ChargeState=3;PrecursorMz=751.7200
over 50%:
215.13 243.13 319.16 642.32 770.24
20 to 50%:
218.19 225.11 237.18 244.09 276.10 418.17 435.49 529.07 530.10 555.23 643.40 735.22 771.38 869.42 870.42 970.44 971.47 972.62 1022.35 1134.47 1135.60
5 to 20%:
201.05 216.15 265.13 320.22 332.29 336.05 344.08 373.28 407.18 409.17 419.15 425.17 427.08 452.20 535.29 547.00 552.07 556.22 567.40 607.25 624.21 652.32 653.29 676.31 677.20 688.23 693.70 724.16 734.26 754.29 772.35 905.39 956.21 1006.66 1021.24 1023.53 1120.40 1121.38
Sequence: LETTFKEDGVYTVQSHVTAK [99%]
Molecular formula: C100H157N25O34
Precursor mass error: +2.5 ppm
From protein: Uncharacterized protein YtkA (ytkA, P40768)
Location: 96-115
Taxon: Bacillus subtilis
Observed mass: 2252.138 Da
Order not fixed by the main ion series: L1-E2, F5-V10, A19-K20
Marked peaks: 218.19 = y2, 319.16 = y3, 418.17 = y4, 555.23 = y5, 642.32 = y6, 770.24 = y7, 869.42 = y8, 435.49 = y8++, 970.44 = y9, 567.40 = y10++, 905.39 = y16++, 243.13 = b2, 344.08 = b3, 1120.40 = b10, 201.05 = y2-NH3, 225.11 = b2-H2O, 215.13 = a2

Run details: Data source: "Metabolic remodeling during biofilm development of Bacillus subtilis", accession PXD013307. Taxonomy: Bacillus subtilis subsp. subtilis NCIB 3610 = ATCC 6051 = DSM 10. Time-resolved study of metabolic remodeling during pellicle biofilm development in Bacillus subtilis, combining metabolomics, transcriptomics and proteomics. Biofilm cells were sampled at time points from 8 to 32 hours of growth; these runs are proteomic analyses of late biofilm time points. Conditions of this sample: strain: NCIB 3610; material: pellicle biofilm cells; time: 32 h. The digesting enzyme was trypsin. The experiment used HCD for fragmentation. MS2 resolution: low (0.5 m/z tolerance).